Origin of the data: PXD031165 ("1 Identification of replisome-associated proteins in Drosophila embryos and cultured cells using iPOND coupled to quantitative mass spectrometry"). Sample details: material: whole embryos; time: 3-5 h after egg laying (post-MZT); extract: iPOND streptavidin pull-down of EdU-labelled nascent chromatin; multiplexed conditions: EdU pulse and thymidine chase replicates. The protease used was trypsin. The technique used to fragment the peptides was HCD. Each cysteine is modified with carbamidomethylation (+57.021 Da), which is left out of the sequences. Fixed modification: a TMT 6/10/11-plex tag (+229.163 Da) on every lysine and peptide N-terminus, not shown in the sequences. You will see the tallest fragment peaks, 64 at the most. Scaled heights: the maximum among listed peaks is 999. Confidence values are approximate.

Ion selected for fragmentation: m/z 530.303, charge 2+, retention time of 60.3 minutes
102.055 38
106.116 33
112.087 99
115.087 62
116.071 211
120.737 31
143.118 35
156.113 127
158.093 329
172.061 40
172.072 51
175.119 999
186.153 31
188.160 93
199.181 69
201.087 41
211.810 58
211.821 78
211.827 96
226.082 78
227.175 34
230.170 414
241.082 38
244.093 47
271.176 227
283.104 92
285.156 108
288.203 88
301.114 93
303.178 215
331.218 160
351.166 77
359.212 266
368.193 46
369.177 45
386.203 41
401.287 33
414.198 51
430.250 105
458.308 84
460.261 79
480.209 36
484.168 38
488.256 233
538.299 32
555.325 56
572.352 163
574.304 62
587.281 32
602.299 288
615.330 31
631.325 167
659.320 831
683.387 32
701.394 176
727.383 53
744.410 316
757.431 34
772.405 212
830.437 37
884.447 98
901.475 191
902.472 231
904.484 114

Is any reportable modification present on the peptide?
No modifications to list.

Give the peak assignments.
175.119 -> y1, 288.203 -> y2, 401.287 -> y3, 458.308 -> y4, 572.352 -> y5, 701.394 -> y6, 359.212 -> b1, 488.256 -> b2, 602.299 -> b3, 659.320 -> b4, 772.405 -> b5, 158.093 -> y1-17, 271.176 -> y2-17, 555.325 -> y5-17, 683.387 -> y6-18, 331.218 -> a1, 460.261 -> a2, 574.304 -> a3, 631.325 -> a4, 744.410 -> a5, 172.072 -> int NG, 199.181 -> int LI-28, 226.082 -> int EN-18, 227.175 -> int LI, 244.093 -> int EN, 283.104 -> int ENG-18, 285.156 -> int NGL, 301.114 -> int ENG, 414.198 -> int ENGL, 102.055 -> imm(E), 112.087 -> imm(R-17), 230.170 -> cleaved tag

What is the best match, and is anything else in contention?
EENGLIR
Reliability: 0.99